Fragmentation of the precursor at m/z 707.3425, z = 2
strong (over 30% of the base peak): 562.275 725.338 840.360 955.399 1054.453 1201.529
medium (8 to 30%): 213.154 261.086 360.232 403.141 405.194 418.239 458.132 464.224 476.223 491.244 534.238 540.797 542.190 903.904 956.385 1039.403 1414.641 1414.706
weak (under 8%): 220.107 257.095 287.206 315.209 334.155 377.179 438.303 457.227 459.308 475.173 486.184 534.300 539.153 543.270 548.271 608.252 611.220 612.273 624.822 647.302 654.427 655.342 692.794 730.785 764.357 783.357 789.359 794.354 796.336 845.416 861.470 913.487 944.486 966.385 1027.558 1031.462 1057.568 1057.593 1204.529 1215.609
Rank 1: VIFVDDYAVGC[Carbamidomethyl]R
Probability: 0.99
Lower-ranked matches: nothing close
Formula: C63H96N16O19S; Theoretical neutral mass: 1412.6758 Da; Mass error: -3.8 ppm; Bond coverage: 7 of 11; From protein: Dual E2 ubiquitin-conjugating enzyme/E3 ubiquitin-protein ligase BIRC6 (Birc6, O88738); Position in protein: 129-140; Taxon: Mus musculus
Assigned peaks: 360.232 b3 | 491.244 y4 | 562.275 y5 | 725.338 y6 | 840.360 y7 | 955.399 y8 | 1054.453 y9 | 1201.529 y10

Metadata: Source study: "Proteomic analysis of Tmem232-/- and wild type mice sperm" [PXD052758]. This sample is of Mus musculus origin. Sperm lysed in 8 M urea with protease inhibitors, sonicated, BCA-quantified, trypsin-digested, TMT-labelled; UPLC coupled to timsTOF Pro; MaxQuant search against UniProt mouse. Digestion of the proteins employed trypsin. Acquisition instrument: timsTOF Pro. These are deconvoluted peaks, so an ion of higher charge, the precursor included, can appear at its 1+ m/z.